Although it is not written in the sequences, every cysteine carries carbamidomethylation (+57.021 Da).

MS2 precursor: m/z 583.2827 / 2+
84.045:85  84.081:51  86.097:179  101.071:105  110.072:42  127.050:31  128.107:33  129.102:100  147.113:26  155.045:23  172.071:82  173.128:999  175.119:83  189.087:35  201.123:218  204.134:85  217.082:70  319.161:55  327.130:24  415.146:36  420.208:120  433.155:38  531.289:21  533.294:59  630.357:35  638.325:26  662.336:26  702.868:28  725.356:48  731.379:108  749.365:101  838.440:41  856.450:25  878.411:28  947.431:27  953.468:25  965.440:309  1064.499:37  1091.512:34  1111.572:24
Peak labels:
147.113	y1
204.134	y2
319.161	y3
420.208	y4
533.294	y5
662.336	y6
749.365	y7
878.411	y8
965.440	y9
201.123	b2
129.102	y1-H2O
947.431	y9-H2O
173.128	a2
189.087	int SE-CO
217.082	int SE
433.155	int SESE
84.045	immonium E-H2O
84.081	immonium K-NH3
86.097	immonium L/I
Top candidate: TVSESEITDGK (99%)
Monoisotopic mass: 1164.5510 Da | Mass error: -0.1 ppm | Matched intensity: 74%

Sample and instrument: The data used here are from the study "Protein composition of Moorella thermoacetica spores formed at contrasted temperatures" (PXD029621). Source species: Moorella thermoacetica ATCC 39073. Spores lysed by bead beating, proteins given a short SDS-PAGE migration and in-gel trypsin digestion; nanoLC C18 75-min gradient on a Q Exactive Plus, data-dependent HCD, label-free spectral counting. enzyme=trypsin. Fragment spectra were generated by HCD and measured on Exactive Plus.